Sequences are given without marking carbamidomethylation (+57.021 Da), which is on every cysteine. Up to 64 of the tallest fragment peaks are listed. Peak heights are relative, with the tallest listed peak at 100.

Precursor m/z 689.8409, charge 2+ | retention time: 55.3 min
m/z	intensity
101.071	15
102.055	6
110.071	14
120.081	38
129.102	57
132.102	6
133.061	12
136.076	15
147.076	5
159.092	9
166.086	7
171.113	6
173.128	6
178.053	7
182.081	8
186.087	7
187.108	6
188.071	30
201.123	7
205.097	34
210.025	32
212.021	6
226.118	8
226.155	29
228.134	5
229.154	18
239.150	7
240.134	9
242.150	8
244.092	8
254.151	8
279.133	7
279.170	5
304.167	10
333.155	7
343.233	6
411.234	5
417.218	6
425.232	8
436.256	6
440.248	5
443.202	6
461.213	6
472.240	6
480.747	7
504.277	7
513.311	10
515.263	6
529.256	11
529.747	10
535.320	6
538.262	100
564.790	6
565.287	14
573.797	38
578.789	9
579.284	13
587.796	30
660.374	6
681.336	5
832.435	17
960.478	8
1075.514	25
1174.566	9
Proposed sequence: VREKFGDQDVW
Estimated confidence: 99%
Modifications: none | Source protein: Large ribosomal subunit protein mL46 (MRPL46, Q9H2W6) | Neutral mass: 1377.667 Da
Ion assignments: 538.26: b9(2+) | 120.08: Imm-F | 205.10: y1 | 587.80: b10(2+) | 1075.51: b9 | 832.44: b7 | 101.07: Imm-Q | 579.28: b10-NH3(2+) | 529.26: b9-H2O(2+) | 304.17: y2 | 513.31: b4 | 529.75: b9-NH3(2+) | 159.09: Imm-W | 1174.57: b10 | 578.79: b10-H2O(2+) | 960.48: b8 | 244.09: internal-DQ | 239.15: b2-NH3 | 480.75: b8(2+) | 660.37: b5 | 102.06: Imm-E | 472.24: b8-NH3(2+) | 681.34: precursor-NH3(2+)

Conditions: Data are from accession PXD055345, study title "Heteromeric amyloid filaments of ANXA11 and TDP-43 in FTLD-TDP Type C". Species: Homo sapiens. The sample was digested using chymotrypsin. Run on Q Exactive Plus, fragmented with HCD.